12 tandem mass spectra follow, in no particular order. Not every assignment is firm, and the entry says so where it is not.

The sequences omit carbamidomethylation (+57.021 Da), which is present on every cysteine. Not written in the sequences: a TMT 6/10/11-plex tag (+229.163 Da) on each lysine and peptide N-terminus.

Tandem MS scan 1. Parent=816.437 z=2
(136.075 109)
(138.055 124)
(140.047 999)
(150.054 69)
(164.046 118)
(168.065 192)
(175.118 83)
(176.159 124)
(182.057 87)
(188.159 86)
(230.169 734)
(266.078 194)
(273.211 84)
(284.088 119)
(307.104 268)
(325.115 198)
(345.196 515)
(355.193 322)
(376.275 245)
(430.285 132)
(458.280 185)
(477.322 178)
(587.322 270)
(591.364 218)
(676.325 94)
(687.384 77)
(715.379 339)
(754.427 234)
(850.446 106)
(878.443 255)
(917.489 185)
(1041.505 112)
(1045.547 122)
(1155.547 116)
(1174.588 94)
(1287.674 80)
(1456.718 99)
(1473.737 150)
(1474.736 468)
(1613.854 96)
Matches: {"DIEQYYNTK": "99%"}
Observed mass: 1630.859 Da
Order not fixed by the main ion series: none
Peak annotations: y(1) +K 376.275, y(2) +T 477.322, y(3) +N 591.364, y(4) +Y 754.427, y(5) +Y 917.489, y(6) +Q 1045.547, y(7) +E 1174.588, y(8) +I 1287.674, b(1) +D 345.196, b(2) +I 458.280, b(3) +E 587.322, b(4) +Q 715.379, b(5) +Y 878.443, b(6) +Y 1041.505, b(7) +N 1155.547, a(2) 430.285, a(4) 687.384, a(5) 850.446, Imm-Y 136.075, intact tag 230.169

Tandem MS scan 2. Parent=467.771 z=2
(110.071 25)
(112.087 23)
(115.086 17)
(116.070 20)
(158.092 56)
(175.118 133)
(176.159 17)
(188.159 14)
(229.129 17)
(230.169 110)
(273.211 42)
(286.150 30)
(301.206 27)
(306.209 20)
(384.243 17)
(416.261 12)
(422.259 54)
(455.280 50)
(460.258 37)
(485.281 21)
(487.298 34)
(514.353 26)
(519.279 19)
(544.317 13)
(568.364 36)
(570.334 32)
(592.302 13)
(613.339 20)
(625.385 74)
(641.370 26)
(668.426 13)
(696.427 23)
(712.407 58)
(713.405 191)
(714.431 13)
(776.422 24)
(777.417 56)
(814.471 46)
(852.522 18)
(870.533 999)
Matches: {"AM(ox)AIGAR": "90%"}
Observed mass: 933.527 Da
Order not fixed by the main ion series: I4-A6
Peak annotations: y(1) +R 175.118, y(4) +IGA 416.261, y(5) +A 487.298, b(1) +A 301.206, b(3) +M(ox)A 519.279, y(1)-NH3 158.092, y(2)-NH3 229.129, y(3)-NH3 286.150, y(6)-CH4SO 570.334, b(2)-CH4SO 384.243, b(3)-CH4SO 455.280, b(4)-CH4SO 568.364, b(5)-CH4SO 625.385, b(6)-CH4SO 696.427, a(1) 273.211, Imm-R-NH3 112.087, intact tag 230.169

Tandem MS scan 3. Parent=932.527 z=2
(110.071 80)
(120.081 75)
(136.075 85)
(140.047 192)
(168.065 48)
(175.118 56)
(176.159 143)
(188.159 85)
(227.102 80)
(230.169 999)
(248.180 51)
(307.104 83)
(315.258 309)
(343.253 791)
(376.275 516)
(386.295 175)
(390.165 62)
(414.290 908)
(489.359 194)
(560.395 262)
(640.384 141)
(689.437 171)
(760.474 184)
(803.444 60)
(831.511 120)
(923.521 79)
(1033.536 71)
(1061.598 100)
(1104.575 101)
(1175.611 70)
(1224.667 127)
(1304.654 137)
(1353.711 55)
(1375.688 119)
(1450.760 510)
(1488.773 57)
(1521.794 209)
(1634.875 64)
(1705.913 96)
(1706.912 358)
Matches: {"LAPEYETAAEALK": "99%"}
Observed mass: 1863.039 Da
Order not fixed by the main ion series: E6-T7
Peak annotations: y(1) +K 376.275, y(2) +L 489.359, y(3) +A 560.395, y(4) +E 689.437, y(5) +A 760.474, y(6) +A 831.511, y(8) +ET 1061.598, y(9) +Y 1224.667, y(10) +E 1353.711, y(11) +P 1450.760, y(12) +A 1521.794, b(1) +L 343.253, b(2) +A 414.290, b(4) +PE 640.384, b(5) +Y 803.444, b(7) +ET 1033.536, b(8) +A 1104.575, b(9) +A 1175.611, b(10) +E 1304.654, b(11) +A 1375.688, b(12) +L 1488.773, a(1) 315.258, a(2) 386.295, parent-H2O++ 923.521, internal PE 227.102, internal PEY 390.165, Imm-Y 136.075, intact tag 230.169

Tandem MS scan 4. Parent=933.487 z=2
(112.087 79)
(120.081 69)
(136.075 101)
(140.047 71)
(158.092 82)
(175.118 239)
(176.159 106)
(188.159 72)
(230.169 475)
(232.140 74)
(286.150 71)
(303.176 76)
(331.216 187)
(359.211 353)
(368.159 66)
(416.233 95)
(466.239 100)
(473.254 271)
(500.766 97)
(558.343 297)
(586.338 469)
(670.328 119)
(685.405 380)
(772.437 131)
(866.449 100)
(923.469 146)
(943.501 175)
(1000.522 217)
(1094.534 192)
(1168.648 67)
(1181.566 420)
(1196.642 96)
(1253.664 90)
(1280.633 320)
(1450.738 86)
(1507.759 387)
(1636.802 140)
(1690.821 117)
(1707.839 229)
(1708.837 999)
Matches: {"EGGIVSGNGPVGFYAGR": "99%"}
Observed mass: 1864.959 Da
Order not fixed by the main ion series: G7-N8, P10-V11
Peak annotations: y(1) +R 175.118, y(2) +G 232.140, y(3) +A 303.176, y(4) +Y 466.239, y(6) +GF 670.328, y(8) +PV 866.449, y(9) +G 923.469, y(11) +GN 1094.534, y(12) +S 1181.566, y(13) +V 1280.633, y(15) +GI 1450.738, y(16) +G 1507.759, b(1) +E 359.211, b(2) +G 416.233, b(3) +G 473.254, b(4) +I 586.338, b(5) +V 685.405, b(6) +S 772.437, b(8) +GN 943.501, b(9) +G 1000.522, b(11) +PV 1196.642, b(12) +G 1253.664, y(1)-NH3 158.092, y(3)-NH3 286.150, a(1) 331.216, a(4) 558.343, a(11) 1168.648, internal GFY 368.159, Imm-R-NH3 112.087, Imm-F 120.081, Imm-Y 136.075, intact tag 230.169

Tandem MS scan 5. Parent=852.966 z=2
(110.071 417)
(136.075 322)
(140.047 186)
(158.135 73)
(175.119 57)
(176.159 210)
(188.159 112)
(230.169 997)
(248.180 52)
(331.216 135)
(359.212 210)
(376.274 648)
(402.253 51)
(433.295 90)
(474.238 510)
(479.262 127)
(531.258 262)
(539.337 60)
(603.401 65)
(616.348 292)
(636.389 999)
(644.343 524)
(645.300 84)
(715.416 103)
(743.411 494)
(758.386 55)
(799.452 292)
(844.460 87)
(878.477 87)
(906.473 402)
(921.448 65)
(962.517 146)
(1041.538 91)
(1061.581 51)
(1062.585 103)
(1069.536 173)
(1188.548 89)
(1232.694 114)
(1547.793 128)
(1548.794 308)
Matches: {"EDGLVYYPYK": "99%"}
Observed mass: 1703.917 Da
Order not fixed by the main ion series: none
Peak annotations: y(1) +K 376.274, y(2) +Y 539.337, y(3) +P 636.389, y(4) +Y 799.452, y(5) +Y 962.517, y(6) +V 1061.581, y(8)++ +GL 616.348, b(1) +E 359.212, b(2) +D 474.238, b(3) +G 531.258, b(4) +L 644.343, b(5) +V 743.411, b(6) +Y 906.473, b(7) +Y 1069.536, a(1) 331.216, a(5) 715.416, a(6) 878.477, a(7) 1041.538, Imm-Y 136.075, intact tag 230.169

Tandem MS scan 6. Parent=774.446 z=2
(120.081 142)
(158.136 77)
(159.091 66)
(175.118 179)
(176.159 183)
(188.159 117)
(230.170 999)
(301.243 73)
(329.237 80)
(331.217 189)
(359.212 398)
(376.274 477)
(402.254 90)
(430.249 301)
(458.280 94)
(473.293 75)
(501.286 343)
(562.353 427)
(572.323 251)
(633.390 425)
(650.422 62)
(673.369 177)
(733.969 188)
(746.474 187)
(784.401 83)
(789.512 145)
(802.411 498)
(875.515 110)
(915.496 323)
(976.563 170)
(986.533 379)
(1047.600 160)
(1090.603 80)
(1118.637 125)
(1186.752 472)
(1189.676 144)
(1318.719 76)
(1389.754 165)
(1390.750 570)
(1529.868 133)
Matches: {"EAAATEIAWK": "99%"}
Observed mass: 1546.877 Da
Order not fixed by the main ion series: none
Peak annotations: y(1) +K 376.274, y(2) +W 562.353, y(3) +A 633.390, y(4) +I 746.474, y(5) +E 875.515, y(6) +T 976.563, y(7) +A 1047.600, y(8) +A 1118.637, y(9) +A 1189.676, b(1) +E 359.212, b(2) +A 430.249, b(3) +A 501.286, b(4) +A 572.323, b(5) +T 673.369, b(6) +E 802.411, b(7) +I 915.496, b(8) +A 986.533, b(6)-H2O 784.401, a(1) 331.217, a(2) 402.254, a(3) 473.293, Imm-W 159.091, intact tag 230.170

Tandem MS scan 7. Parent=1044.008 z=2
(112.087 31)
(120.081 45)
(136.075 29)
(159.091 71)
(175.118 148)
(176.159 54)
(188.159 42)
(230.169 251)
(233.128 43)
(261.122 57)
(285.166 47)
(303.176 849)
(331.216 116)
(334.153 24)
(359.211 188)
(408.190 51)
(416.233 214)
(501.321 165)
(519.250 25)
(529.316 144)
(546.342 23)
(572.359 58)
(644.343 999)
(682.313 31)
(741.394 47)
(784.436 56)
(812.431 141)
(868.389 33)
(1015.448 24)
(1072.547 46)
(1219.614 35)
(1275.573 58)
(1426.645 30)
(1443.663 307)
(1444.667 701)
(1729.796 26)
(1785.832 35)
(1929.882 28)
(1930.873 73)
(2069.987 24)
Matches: {"EGIDPAPYFWYTDQR": "99%"}
Observed mass: 2086.001 Da
Order not fixed by the main ion series: P7-Y8, T12-D13
Peak annotations: y(1) +R 175.118, y(2) +Q 303.176, y(4) +TD 519.250, y(5) +Y 682.313, y(6) +W 868.389, y(9) +PYF 1275.573, y(11) +PA 1443.663, b(1) +E 359.211, b(2) +G 416.233, b(3) +I 529.316, b(4) +D 644.343, b(5) +P 741.394, b(6) +A 812.431, b(8) +PY 1072.547, b(9) +F 1219.614, y(2)-H2O 285.166, y(11)-NH3 1426.645, a(1) 331.216, a(3) 501.321, a(6) 784.436, internal PY-CO 233.128, internal PY 261.122, internal FW 334.153, internal PYF 408.190, Imm-R-NH3 112.087, Imm-F 120.081, Imm-Y 136.075, Imm-W 159.091, intact tag 230.169

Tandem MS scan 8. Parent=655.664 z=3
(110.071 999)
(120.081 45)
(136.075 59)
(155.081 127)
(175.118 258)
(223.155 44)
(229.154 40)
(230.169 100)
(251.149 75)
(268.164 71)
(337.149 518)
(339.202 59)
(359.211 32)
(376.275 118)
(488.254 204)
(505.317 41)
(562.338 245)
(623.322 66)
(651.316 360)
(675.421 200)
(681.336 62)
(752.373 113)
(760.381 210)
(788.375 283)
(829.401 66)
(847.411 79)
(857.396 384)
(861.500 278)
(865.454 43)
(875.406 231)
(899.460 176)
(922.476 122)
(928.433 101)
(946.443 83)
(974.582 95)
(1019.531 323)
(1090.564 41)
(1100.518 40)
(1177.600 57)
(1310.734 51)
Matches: {"EEYHSAPGLAMLFDR": "99%"}
Observed mass: 1963.970 Da
Order not fixed by the main ion series: M11-D14
Peak annotations: y(1) +R 175.118, y(5) 681.336, y(6) +A 752.373, y(7) +L 865.454, y(8) +G 922.476, y(9) +P 1019.531, y(10) +A 1090.564, y(11) +S 1177.600, b(1) +E 359.211, b(2) +E 488.254, b(3) +Y 651.316, b(4) +H 788.375, b(5) +S 875.406, b(6) +A 946.443, b(8) +PG 1100.518, b(5)-H2O 857.396, b(6)-H2O 928.433, a(3) 623.322, a(4) 760.381, a(5) 847.411, internal PG 155.081, internal PGL 268.164, internal APGL 339.202, Imm-H 110.071, Imm-F 120.081, Imm-Y 136.075, intact tag 230.169

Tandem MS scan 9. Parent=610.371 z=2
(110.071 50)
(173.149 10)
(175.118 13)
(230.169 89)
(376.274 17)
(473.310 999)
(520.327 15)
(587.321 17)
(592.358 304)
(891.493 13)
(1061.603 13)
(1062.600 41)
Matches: {"VEEISGK": "90%"}
Observed mass: 1218.727 Da
Order not fixed by the main ion series: S5-G6
Peak annotations: y(1) +K 376.274, y(3) +SG 520.327, y(6) +EEI 891.493, b(3) +VEE 587.321, intact tag 230.169

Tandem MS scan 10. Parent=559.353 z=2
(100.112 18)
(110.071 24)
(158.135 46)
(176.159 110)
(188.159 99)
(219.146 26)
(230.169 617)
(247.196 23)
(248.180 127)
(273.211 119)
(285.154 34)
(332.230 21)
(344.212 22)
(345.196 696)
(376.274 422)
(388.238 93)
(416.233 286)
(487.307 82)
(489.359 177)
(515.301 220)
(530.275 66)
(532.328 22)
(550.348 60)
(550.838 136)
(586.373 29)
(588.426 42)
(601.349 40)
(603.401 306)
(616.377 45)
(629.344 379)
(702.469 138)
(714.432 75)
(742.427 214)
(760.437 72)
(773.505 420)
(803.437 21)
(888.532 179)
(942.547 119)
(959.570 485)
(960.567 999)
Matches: {"DAIAAAK": "55%"}
Observed mass: 1116.691 Da
Peak annotations: y(1) +K 376.274, y(5) 702.469, y(6) +A 773.505, b(1) +D 345.196, b(2) +A 416.233, b(6) 742.427, a(2) 388.238, a(6) 714.432, parent-H2O++ 550.348, parent-NH3++ 550.838, intact tag 230.169

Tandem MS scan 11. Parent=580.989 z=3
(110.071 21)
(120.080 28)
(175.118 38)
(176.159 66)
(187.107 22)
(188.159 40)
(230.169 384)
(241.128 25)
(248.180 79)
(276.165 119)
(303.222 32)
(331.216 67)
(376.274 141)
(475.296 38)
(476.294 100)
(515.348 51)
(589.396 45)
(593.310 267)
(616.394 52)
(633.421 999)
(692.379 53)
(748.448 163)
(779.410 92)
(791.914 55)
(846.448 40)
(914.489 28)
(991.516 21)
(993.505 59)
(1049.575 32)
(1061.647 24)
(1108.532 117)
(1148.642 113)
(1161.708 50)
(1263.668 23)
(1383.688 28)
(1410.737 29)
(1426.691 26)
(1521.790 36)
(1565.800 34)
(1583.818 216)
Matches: {"TFDVSVDDTRK": "99%"}
Observed mass: 1739.945 Da
Order not fixed by the main ion series: V6-D7, T9-R10
Peak annotations: y(1) +K 376.274, y(3) +TR 633.421, y(4) +D 748.448, y(7) +SVD 1049.575, y(8) +V 1148.642, y(9) +D 1263.668, y(10) +F 1410.737, b(1) +T 331.216, b(3) +FD 593.310, b(4) +V 692.379, b(5) +S 779.410, b(7) +VD 993.505, b(8) +D 1108.532, y(2)-NH3 515.348, y(3)-NH3 616.394, y(5)-NH3 846.448, a(1) 303.222, internal VS 187.107, Imm-F 120.080, intact tag 230.169

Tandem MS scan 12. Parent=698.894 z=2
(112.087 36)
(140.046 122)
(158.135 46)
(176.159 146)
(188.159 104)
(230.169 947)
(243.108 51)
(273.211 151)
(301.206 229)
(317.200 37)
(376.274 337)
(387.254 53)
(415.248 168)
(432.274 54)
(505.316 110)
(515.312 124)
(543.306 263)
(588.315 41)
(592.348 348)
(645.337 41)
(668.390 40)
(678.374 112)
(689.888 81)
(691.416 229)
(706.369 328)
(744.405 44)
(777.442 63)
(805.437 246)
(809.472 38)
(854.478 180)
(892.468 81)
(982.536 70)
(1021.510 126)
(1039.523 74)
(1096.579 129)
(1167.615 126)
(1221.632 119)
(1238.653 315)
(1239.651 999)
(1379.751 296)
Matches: {"ANQYVSEK": "99%"}
Observed mass: 1395.773 Da
Order not fixed by the main ion series: none
Peak annotations: y(1) +K 376.274, y(2) +E 505.316, y(3) +S 592.348, y(4) +V 691.416, y(5) +Y 854.478, y(6) +Q 982.536, y(7) +N 1096.579, b(1) +A 301.206, b(2) +N 415.248, b(3) +Q 543.306, b(4) +Y 706.369, b(5) +V 805.437, b(6) +S 892.468, b(7) +E 1021.510, a(1) 273.211, a(2) 387.254, a(3) 515.312, a(4) 678.374, a(5) 777.442, parent-H2O++ 689.888, internal NQ 243.108, intact tag 230.169

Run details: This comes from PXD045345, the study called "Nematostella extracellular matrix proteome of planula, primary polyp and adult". Sample species: Nematostella vectensis. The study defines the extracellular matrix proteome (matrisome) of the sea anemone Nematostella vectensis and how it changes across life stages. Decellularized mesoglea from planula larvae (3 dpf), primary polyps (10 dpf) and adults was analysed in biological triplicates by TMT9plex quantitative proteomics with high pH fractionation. Digestion: trypsin. The peptides were measured on Q Exactive.